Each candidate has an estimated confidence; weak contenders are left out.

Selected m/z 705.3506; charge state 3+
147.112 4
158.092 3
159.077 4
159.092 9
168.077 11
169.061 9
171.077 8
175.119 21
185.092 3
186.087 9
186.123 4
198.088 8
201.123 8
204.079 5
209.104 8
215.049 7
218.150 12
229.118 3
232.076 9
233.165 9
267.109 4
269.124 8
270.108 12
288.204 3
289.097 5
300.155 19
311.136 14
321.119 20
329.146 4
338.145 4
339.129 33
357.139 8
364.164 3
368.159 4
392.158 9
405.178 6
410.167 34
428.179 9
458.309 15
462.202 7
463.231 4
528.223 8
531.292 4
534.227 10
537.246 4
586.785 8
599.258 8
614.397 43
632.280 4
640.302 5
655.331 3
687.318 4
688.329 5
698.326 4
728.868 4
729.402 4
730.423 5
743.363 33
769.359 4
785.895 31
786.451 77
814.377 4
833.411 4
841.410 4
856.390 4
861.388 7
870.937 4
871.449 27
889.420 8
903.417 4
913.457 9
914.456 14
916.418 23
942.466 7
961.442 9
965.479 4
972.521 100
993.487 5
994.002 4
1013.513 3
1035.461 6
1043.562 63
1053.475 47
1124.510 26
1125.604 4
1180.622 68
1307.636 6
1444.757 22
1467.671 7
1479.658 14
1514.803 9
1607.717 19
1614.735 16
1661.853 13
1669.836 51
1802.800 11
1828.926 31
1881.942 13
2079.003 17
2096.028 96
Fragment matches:
a2	158.092
GT internal	159.077
imm W	159.092
b2-H2O	168.077
b2-NH3	169.061
y1	175.119
b2	186.087
HA internal	209.104
EH internal	267.109
b3-H2O	269.124
b3-NH3	270.108
y2	288.204
GDGV internal	329.146
EHA internal	338.145
b4-NH3	357.139
b5-NH3	428.179
y4	458.309
NFEH internal	528.223
y6	614.397
b7-H2O	640.302
y12(2+)	655.331
y13(2+)	728.868
y14(2+)	785.895
y8	786.451
y16(2+)	870.937
y17(2+)	914.456
b9-H2O	916.418
y9	972.521
y19(2+)	993.487
y10	1043.562
b10-H2O	1053.475
b11-H2O	1124.510
y11	1180.622
y15	1669.836
Match: QGTSAVNFEHAWGDGVAVLR
Match probability: 99%
Alternatives: none in contention
Molecular formula: C93H140N28O29
Theoretical neutral mass: 2113.0341 Da
Precursor error: -2.0 ppm
Precursor neutral mass: 2113.030 Da
Order not fixed by the main ion series: G13-D14, G15-V16, A17-V18

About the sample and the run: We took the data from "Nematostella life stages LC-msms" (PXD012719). The analysed material came from Nematostella vectensis. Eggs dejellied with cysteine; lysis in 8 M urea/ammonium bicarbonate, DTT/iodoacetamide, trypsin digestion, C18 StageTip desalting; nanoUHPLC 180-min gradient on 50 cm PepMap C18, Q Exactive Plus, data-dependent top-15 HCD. Protease: trypsin. Fragment peaks have been charge-reduced to 1+ wherever their charge could be determined.